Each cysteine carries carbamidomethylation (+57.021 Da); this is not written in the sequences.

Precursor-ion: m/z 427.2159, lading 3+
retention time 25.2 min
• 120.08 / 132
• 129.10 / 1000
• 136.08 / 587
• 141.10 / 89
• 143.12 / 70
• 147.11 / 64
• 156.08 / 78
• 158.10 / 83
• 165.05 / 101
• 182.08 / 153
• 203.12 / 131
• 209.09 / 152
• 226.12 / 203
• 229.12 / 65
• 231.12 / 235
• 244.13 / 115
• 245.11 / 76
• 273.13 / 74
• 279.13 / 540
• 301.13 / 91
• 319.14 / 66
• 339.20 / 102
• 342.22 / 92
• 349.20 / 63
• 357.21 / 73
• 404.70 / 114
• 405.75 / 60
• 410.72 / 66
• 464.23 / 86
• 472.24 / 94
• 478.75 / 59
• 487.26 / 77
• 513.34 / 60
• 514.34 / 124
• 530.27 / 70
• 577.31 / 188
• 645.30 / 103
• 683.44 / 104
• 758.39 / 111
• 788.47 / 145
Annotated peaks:
mz,ion
136.08,immonium Y
182.08,y1
226.12,b2-H2O
244.13,b2
279.13,y2
339.20,b3-H2O
357.21,b3
404.70,y6++
410.72,b7-H2O++
472.24,b4
530.27,internal TKHY
Best hit: DKLDTKHYPY, near certain
Modified residues: none
Elemental formula: C59H86N14O18
Monoisotopic mass: 1278.6245 Da
Bonds covered: 5 of 9
Protein match: Syntaxin-binding protein 1 (STXBP1, P61764)
Location: 492-501
Organism: Homo sapiens
Precursor neutral mass: 1278.626 Da
Specificity: one end was not made by the enzyme
Residues whose order the peaks leave open: D1-K2, T5-Y8

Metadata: The sample comes from Homo sapiens. Proteolytic enzyme: chymotrypsin. Instrument = Orbitrap Eclipse; fragmentation = HCD.